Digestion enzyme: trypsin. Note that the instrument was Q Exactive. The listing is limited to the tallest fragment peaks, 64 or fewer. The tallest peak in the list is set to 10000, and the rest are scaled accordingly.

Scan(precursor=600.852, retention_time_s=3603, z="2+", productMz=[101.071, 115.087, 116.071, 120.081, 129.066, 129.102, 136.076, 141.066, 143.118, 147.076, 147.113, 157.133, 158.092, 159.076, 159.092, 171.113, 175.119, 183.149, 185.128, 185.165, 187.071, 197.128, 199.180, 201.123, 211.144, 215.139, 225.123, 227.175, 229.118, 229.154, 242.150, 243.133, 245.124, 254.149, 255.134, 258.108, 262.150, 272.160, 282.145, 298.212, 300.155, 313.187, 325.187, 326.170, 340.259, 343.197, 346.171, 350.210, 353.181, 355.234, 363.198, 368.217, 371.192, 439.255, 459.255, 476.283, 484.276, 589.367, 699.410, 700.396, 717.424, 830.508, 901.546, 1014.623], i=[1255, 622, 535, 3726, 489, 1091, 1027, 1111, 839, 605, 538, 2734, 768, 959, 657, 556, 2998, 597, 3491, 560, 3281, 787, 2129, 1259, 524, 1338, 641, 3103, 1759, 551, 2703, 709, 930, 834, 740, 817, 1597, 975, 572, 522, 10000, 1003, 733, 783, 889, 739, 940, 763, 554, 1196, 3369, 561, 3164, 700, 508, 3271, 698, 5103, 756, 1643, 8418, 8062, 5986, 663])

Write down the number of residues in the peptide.
The peptide is 11 residues long.

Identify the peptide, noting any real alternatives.
* ADLALQLLTSR - very strong

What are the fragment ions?
101.071 is immonium Q; 157.133 is int(LA-CO); 158.092 is y1-NH3; 159.076 is a2; 175.119 is y1; 185.128 is int(LA); 187.071 is b2; 197.128 is int(LT-H2O); 199.180 is int(LL-CO); 201.123 is int(DL-CO); 215.139 is int(LT); 227.175 is int(LL); 229.118 is int(DL); 242.150 is int(LQ); 245.124 is y2-NH3; 262.150 is y2; 272.160 is a3; 282.145 is b3-H2O; 298.212 is int(LAL); 300.155 is b3; 313.187 is int(ALQ); 343.197 is a4; 346.171 is y3-NH3; 350.210 is y6-H2O^2+; 353.181 is b4-H2O; 355.234 is int(LQL); 363.198 is y3; 371.192 is b4; 459.255 is y4-NH3; 476.283 is y4; 484.276 is b5; 589.367 is y5; 699.410 is y6-H2O; 700.396 is y6-NH3; 717.424 is y6; 830.508 is y7; 901.546 is y8; 1014.623 is y9

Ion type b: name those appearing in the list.
b2, b3, b4 and b5.

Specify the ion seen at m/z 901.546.
m/z 901.546 is identified as y8, representing the last 8 residues (ALQLLTSR), charge 1+.